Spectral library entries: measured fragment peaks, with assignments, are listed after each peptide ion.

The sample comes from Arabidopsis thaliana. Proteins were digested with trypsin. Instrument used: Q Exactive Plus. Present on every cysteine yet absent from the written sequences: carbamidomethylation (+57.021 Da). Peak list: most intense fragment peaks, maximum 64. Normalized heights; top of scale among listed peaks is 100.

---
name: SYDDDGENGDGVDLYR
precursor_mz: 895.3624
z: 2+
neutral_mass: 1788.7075
peak_mz: [210.025, 1024.633, 1023.631, 223.108, 178.053, 1008.475, 722.382, 251.102, 451.265, 1194.532, 566.291, 136.076, 338.183, 212.021, 1310.573, 799.421, 837.411, 175.119, 366.129, 1540.627, 1425.603, 1309.563, 1539.633, 855.430, 129.102, 1137.540, 655.377, 123.989, 176.020, 991.448, 879.429, 1177.516, 596.180, 758.381, 346.090, 279.097, 449.273, 702.374, 145.050, 685.340, 192.521, 153.729]
h: [100, 43, 39, 32, 15, 14, 12, 11, 11, 11, 10, 8, 8, 7, 6, 5, 5, 5, 5, 5, 4, 4, 4, 4, 4, 4, 4, 4, 3, 3, 3, 3, 3, 3, 2, 2, 2, 2, 2, 2, 2, 2]
label: [null, null, null, "a2", null, "y9", "y6", "b2", "y3", "y11", "y4", "Y immonium", "y2", null, "y12 isotope", null, "y7", "y1", "b3", "y14 isotope", null, "y12", "y14", null, null, null, null, null, null, "y9-NH3", null, "y11-NH3", "b5", null, "internal DDD", null, null, null, null, null, null, null]
Reliability: 99%

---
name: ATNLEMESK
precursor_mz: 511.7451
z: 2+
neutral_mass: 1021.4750
peak_mz: [405.709, 145.097, 357.181, 173.092, 850.398, 623.271, 494.228, 234.145, 87.056, 100.076, 736.355, 810.412, 86.097, 200.139, 127.087, 129.102, 155.082, 616.306, 713.359, 269.124, 185.165, 74.061, 228.134, 605.258, 363.187, 287.135, 147.113, 833.371, 216.098, 72.081, 345.177, 84.081, 308.656, 110.060, 126.055, 226.082, 83.061, 102.056, 213.160, 130.086, 262.151, 216.133, 746.336, 408.674, 261.090, 372.224, 88.040, 951.435, 210.025, 129.066, 962.408, 195.113, 934.417, 84.045, 502.742, 413.203, 198.088, 488.215, 136.076, 436.744, 476.221, 441.195, 872.482, 348.121]
h: [100, 95, 76, 73, 73, 70, 65, 58, 56, 56, 50, 38, 33, 32, 31, 29, 27, 26, 25, 25, 25, 24, 24, 24, 23, 23, 21, 20, 19, 18, 18, 16, 15, 15, 13, 13, 12, 11, 10, 9, 9, 9, 8, 8, 7, 7, 7, 7, 7, 7, 7, 6, 6, 6, 6, 6, 6, 5, 5, 5, 5, 5, 5, 5]
label: [null, "a2", null, "b2", "y7", "y5", "y4", "y2", "N immonium", null, "y6", null, "L/I immonium", "internal NL-CO", null, "y1-H2O", "b2-H2O", null, null, "b3-H2O", null, "T immonium", "internal NL", "y5-H2O", "y3", "b3", "y1", "y7-NH3", "internal TN", null, "y3-H2O", "K-NH3 immonium", null, null, null, null, null, "E immonium", null, "y1-NH3", null, "y2-H2O", null, null, "internal EM", null, null, null, null, null, null, null, "y8-NH3", "E-H2O immonium", "prec-H2O++", null, "internal TN-H2O", "internal NLEM", null, null, "y4-H2O", null, null, "internal MES"]
Reliability: 99%

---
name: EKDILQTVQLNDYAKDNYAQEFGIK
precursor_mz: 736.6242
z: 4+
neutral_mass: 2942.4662
peak_mz: [888.907, 945.452, 792.423, 1000.474, 1184.554, 1009.482, 888.415, 810.437, 967.951, 828.445, 917.419, 210.025, 721.387, 464.290, 202.082, 831.391, 1041.493, 773.885, 228.134, 1069.534, 317.217, 944.956, 692.352, 396.715, 581.331, 1312.650, 1041.978, 405.721, 240.133, 1008.984, 468.247, 215.139, 880.402, 727.401, 1383.693, 821.556, 599.340, 936.439, 927.527, 593.336, 829.439, 967.451, 242.150, 1055.579, 955.481, 216.098, 486.256, 212.103, 243.133, 329.182, 709.481, 708.475, 566.366, 229.118, 355.161, 1116.616, 1107.554, 393.142, 1109.549, 1101.538, 388.161, 260.197, 454.190, 1032.978]
h: [100, 100, 78, 71, 65, 60, 56, 56, 47, 46, 42, 41, 40, 40, 39, 39, 38, 37, 36, 35, 33, 33, 33, 33, 32, 32, 30, 29, 29, 29, 28, 26, 26, 24, 23, 23, 23, 22, 21, 21, 21, 21, 21, 20, 20, 19, 19, 19, 19, 18, 18, 18, 18, 17, 16, 16, 16, 16, 15, 15, 15, 15, 15, 15]
label: [null, null, "y7", "y17-NH3++", "y10", "y17++ isotope", "y15++", "b7-H2O", null, "b7", null, null, "y6", "y4", null, "y14++", null, "y13++", "internal VQ", "y9", "y3", "y16++", "y12++", "y7++", "b5-H2O", "y11", null, "b7-H2O++", "b2-H2O", "y17++", "b4-H2O", null, null, "b6", "y12", null, "b5", "y16-NH3++", "b8", "y5", null, null, "internal LQ", "b9", "y8", null, "b4", null, null, "internal QTV", null, null, null, "internal DI", "b3-H2O", null, null, "internal NDY", null, null, null, "y2", null, null]
Reliability: 99%